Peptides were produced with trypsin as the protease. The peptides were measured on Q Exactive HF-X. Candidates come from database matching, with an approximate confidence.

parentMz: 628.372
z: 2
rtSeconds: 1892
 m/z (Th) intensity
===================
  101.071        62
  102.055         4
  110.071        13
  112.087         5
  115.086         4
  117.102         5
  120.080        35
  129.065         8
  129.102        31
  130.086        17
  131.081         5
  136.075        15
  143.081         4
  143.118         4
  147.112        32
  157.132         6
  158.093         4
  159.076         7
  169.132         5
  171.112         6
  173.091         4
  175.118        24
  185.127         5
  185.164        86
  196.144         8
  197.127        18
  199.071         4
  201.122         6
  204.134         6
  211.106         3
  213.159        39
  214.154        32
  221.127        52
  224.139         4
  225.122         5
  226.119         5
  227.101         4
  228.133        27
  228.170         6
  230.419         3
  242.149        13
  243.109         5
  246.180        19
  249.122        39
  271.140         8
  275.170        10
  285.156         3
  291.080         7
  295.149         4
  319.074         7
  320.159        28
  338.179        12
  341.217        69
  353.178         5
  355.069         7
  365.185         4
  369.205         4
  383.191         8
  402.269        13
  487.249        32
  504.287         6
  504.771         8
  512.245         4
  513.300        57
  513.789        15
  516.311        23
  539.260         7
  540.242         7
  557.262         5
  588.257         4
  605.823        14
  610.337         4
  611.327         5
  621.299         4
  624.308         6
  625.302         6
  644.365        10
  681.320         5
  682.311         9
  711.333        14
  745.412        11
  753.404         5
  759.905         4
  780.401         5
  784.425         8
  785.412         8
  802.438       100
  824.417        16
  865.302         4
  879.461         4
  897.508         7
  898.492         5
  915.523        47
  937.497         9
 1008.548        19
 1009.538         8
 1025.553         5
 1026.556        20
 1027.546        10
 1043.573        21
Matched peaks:
y8: 802.438
a2: 185.164
b3: 341.217
imm Q: 101.071
y9: 915.523
b2: 213.159
y1: 147.112
internal-QI-CO: 214.154
y1-H2O: 129.102
internal-VQ: 228.133
y5: 516.311
y10: 1043.573
y10-NH3: 1026.556
y2: 246.180
y1-NH3: 130.086
y4: 402.269
internal-QI: 242.149
y7: 745.412
y6: 644.365
y8-NH3: 785.412
internal-NGV: 271.140
y8-H2O: 784.425
internal-GT: 159.076
y9-H2O: 897.508
y2-H2O: 228.170
internal-IG: 171.112
y9-NH3: 898.492
internal-QN: 243.109
internal-GT-CO: 131.081
internal-IG-CO: 143.118
Top hit: IVQIGTQNGVVK
How sure: confident, 99%
Modified residues: none; Molecular formula: C55H98N16O17; Theoretical neutral mass: 1254.7296 Da; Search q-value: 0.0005; Neutral mass: 1254.729 Da; Stretches of unproven order: I1-V2, G9-V10